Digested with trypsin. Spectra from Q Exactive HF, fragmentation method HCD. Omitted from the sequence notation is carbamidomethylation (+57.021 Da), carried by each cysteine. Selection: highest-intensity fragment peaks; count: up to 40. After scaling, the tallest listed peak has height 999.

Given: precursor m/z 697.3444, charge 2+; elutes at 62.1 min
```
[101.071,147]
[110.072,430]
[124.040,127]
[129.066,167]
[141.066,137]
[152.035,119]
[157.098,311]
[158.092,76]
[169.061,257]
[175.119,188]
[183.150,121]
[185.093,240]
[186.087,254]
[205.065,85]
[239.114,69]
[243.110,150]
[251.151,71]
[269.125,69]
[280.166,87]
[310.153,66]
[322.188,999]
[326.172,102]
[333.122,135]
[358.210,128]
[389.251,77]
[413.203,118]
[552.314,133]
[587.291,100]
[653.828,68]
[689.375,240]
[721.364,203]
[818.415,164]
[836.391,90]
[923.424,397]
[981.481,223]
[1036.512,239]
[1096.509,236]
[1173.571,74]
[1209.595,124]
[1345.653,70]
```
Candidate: SPLDYEHYLTR (prob. 99%)
Calculated mass: 1392.6674 Da
Mass error: +4.9 ppm
Share of listed intensity explained: 40%
Bonds covered: 9 of 10
Measured neutral mass: 1392.674 Da
Order not shown by the fragments: L9-T10
Annotated peaks: imm. H = 110.072 | a2 = 157.098 | y1-NH3 = 158.092 | y1 = 175.119 | b2 = 185.093 | b3-H2O = 280.166 | int(PLD) = 326.172 | y3 = 389.251 | b4 = 413.203 | y4 = 552.314 | y10++ = 653.828 | y5 = 689.375 | y6 = 818.415 | y7 = 981.481 | y8 = 1096.509 | y9 = 1209.595